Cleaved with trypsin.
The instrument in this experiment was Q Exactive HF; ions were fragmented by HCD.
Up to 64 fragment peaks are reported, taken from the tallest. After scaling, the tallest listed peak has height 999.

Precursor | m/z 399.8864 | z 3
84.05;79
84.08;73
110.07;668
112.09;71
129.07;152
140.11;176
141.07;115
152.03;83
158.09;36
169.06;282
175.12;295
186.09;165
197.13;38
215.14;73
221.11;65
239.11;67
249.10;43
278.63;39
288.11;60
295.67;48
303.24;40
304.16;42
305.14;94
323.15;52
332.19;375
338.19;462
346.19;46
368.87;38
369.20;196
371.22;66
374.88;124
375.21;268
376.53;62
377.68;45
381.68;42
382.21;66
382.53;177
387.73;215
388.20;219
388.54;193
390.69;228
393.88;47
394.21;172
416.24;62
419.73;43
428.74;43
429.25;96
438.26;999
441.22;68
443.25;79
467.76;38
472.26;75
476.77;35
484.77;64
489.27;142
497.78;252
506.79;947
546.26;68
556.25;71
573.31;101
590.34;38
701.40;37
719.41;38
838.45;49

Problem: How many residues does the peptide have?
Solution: Number of residues: 10.

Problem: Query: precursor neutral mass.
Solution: Multiplying (m/z − 1.00728) by 3 gives a neutral mass of 1196.637 Da.

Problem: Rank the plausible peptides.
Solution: GQHTK(+56.03)TTGRR
Estimated probability: 0.90
Next best: n/a

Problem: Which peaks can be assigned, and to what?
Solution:
* 84.05 = immonium Q-NH3
* 110.07 = immonium H
* 112.09 = immonium R-NH3
* 158.09 = a2
* 169.06 = b2-NH3
* 175.12 = y1
* 186.09 = b2
* 221.11 = int HT-H2O
* 239.11 = int HT
* 295.67 = y5 2+
* 305.14 = b3-H2O
* 323.15 = b3
* 338.19 = y8 3+
* 371.22 = y3-NH3
* 387.73 = y6 2+
* 393.88 = precursor-H2O 3+
* 394.21 = precursor-NH3 3+
* 429.25 = y7-H2O 2+
* 438.26 = y7 2+
* 472.26 = y4-NH3
* 497.78 = y8-H2O 2+
* 506.79 = y8 2+
* 573.31 = y5-NH3
* 590.34 = y5